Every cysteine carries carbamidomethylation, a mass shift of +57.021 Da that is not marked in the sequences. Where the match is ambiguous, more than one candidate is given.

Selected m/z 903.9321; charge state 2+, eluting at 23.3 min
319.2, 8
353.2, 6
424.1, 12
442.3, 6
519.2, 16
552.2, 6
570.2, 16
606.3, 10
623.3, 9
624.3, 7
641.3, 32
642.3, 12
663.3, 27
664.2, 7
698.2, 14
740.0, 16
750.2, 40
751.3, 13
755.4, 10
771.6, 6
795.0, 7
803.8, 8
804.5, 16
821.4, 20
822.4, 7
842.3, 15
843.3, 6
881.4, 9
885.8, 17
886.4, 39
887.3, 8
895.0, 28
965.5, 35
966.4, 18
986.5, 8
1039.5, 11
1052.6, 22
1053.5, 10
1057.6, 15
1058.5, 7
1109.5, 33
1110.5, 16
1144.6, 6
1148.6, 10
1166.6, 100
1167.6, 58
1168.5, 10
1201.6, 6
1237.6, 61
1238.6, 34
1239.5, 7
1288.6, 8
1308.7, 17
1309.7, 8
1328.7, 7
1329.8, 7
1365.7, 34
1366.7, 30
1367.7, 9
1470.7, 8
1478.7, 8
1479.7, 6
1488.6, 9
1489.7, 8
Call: AEQLGAAGGSGSASGSSLSGR (near certain)
Precursor mass error: -0.4 ppm; Intensity explained: 87%; Bond coverage: 15 of 20; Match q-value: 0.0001; Protein match: DAAF9 N-terminal domain-containing protein (CHLRE_11g467556v5, A0A2K3D7A4); Protein positions: 435-455; Observed mass: 1805.850 Da
Ions assigned: 319.2 (y3) | 424.1 (b4-H2O) | 442.3 (b4) | 519.2 (y5) | 552.2 (b6-H2O) | 570.2 (b6) | 606.3 (y6) | 623.3 (b7-H2O) | 641.3 (b7) | 642.3 (b7 isotope) | 663.3 (y7) | 664.2 (y7 isotope) | 698.2 (b8) | 740.0 (y18²⁺) | 750.2 (y8) | 751.3 (y8 isotope) | 755.4 (b9) | 795.0 (y19-H2O²⁺) | 803.8 (y19²⁺) | 821.4 (y9) | 822.4 (y9 isotope) | 842.3 (b10) | 843.3 (b10 isotope) | 881.4 (b11-H2O) | 895.0 (precursor-H2O²⁺) | 965.5 (y11) | 966.4 (y11 isotope) | 986.5 (b12) | 1039.5 (b13-H2O) | 1052.6 (y12) | 1053.5 (y12 isotope) | 1057.6 (b13) | 1058.5 (b13 isotope) | 1109.5 (y13) | 1110.5 (y13 isotope) | 1144.6 (b14) | 1148.6 (y14-H2O) | 1166.6 (y14) | 1167.6 (y14 isotope) | 1201.6 (b15) | 1237.6 (y15) | 1238.6 (y15 isotope) | 1288.6 (b16) | 1308.7 (y16) | 1309.7 (y16 isotope) | 1365.7 (y17) | 1366.7 (y17 isotope) | 1470.7 (b18-H2O) | 1478.7 (y18) | 1479.7 (y18 isotope) | 1488.6 (b18) | 1489.7 (b18 isotope)

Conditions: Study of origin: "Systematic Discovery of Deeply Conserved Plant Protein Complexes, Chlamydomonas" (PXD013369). Derived from Chlamydomonas reinhardtii. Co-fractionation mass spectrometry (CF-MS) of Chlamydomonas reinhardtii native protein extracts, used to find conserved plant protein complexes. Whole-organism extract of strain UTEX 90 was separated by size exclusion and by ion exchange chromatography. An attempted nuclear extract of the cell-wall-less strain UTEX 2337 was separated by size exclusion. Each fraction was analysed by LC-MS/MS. Sample details: run type: fraction series; material: whole cells; fraction: 50. Proteolysis: trypsin. MS2 fragmentation method: CID. Low-resolution MS/MS; allow 0.5 m/z on fragment masses.